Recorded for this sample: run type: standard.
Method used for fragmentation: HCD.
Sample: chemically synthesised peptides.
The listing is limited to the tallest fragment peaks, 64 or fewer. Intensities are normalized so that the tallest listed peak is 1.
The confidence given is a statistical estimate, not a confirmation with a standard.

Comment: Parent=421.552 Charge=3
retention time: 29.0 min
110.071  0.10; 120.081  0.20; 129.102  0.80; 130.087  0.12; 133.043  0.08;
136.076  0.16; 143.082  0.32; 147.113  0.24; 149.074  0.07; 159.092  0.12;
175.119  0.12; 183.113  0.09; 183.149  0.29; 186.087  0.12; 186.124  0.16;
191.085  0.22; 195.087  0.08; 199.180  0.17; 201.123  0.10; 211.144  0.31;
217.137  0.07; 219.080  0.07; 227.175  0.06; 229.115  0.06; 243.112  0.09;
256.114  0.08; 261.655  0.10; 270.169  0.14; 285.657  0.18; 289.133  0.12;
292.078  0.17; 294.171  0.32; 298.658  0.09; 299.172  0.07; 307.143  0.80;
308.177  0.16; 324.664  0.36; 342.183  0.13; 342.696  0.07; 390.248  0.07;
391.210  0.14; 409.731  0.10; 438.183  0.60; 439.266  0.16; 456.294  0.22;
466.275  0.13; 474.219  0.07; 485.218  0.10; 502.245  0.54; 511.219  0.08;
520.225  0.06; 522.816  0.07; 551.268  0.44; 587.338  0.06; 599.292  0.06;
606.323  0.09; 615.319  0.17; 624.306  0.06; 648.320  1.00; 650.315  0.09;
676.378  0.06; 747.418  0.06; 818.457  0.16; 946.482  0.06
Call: MGKGQIPLMC(+57.02)K (very strong, 99%)
Elemental formula: C53H95N15O14S3 | Matched intensity: 47% | Observed mass: 1261.634 Da
Peak labels:
110.071  0.10 unknown; 120.081  0.20 unknown; 129.102  0.80 y1-H2O+; 130.087  0.12 y1-NH3+; 133.043  0.08 immonium C(cam);
136.076  0.16 unknown; 143.082  0.32 unknown; 147.113  0.24 y1+; 149.074  0.07 unknown; 159.092  0.12 unknown;
175.119  0.12 unknown; 183.113  0.09 unknown; 183.149  0.29 unknown; 186.087  0.12 unknown; 186.124  0.16 unknown;
191.085  0.22 unknown; 195.087  0.08 unknown; 199.180  0.17 unknown; 201.123  0.10 unknown; 211.144  0.31 unknown;
217.137  0.07 unknown; 219.080  0.07 unknown; 227.175  0.06 unknown; 229.115  0.06 unknown; 243.112  0.09 b5-NH3++;
256.114  0.08 unknown; 261.655  0.10 unknown; 270.169  0.14 unknown; 285.657  0.18 unknown; 289.133  0.12 y2-H2O+;
292.078  0.17 unknown; 294.171  0.32 unknown; 298.658  0.09 unknown; 299.172  0.07 GQI internal; 307.143  0.80 y2+;
308.177  0.16 unknown; 324.664  0.36 y5++; 342.183  0.13 PLM internal; 342.696  0.07 unknown; 390.248  0.07 unknown;
391.210  0.14 unknown; 409.731  0.10 unknown; 438.183  0.60 y3+; 439.266  0.16 unknown; 456.294  0.22 unknown;
466.275  0.13 unknown; 474.219  0.07 unknown; 485.218  0.10 b5-NH3+; 502.245  0.54 b5+; 511.219  0.08 unknown;
520.225  0.06 unknown; 522.816  0.07 unknown; 551.268  0.44 y4+; 587.338  0.06 unknown; 599.292  0.06 unknown;
606.323  0.09 unknown; 615.319  0.17 unknown; 624.306  0.06 unknown; 648.320  1.00 y5+; 650.315  0.09 unknown;
676.378  0.06 unknown; 747.418  0.06 unknown; 818.457  0.16 unknown; 946.482  0.06 y8+